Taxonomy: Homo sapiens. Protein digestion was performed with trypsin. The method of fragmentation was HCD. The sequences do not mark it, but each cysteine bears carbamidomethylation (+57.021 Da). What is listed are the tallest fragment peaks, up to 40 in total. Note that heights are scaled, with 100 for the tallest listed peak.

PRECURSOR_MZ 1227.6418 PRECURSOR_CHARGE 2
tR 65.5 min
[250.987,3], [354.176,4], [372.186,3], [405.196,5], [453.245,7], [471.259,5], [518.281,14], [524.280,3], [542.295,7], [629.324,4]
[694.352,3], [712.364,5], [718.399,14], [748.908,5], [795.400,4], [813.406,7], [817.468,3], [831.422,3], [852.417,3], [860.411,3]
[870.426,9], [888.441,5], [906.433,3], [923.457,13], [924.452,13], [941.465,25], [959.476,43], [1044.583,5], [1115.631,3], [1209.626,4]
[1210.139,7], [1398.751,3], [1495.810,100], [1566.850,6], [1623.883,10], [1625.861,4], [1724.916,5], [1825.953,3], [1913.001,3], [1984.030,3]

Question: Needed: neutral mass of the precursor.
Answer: It comes to 2453.269 Da, via (m/z − 1.00728) × 2.

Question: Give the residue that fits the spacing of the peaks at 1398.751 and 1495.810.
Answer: The step is 97.059; proline (P) has residue mass 97.053 and matches it.

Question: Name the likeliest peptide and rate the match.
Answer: AVNSVASTTGAPPWANLVSILEEK
Confidence: 99%

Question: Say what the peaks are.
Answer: y3 at 405.196 | y4 at 518.281 | y6 at 718.399 | y7 at 817.468 | y9 at 1044.583 | y10 at 1115.631 | y12 at 1398.751 | y13 at 1495.810 | y14 at 1566.850 | y15 at 1623.883 | y16 at 1724.916 | y17 at 1825.953 | y18 at 1913.001 | y19 at 1984.030 | b4 at 372.186 | b5 at 471.259 | b6 at 542.295 | b7 at 629.324 | b9 at 831.422 | b10 at 888.441 | b11 at 959.476 | b4-H2O at 354.176 | b5-H2O at 453.245 | b6-H2O at 524.280 | b8-H2O at 712.364 | b9-H2O at 813.406 | b10-H2O at 870.426 | b11-H2O at 941.465

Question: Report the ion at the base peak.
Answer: The identity of the m/z 1495.810 peak is y13: the last 13 residues (PPWANLVSILEEK), charge 1+.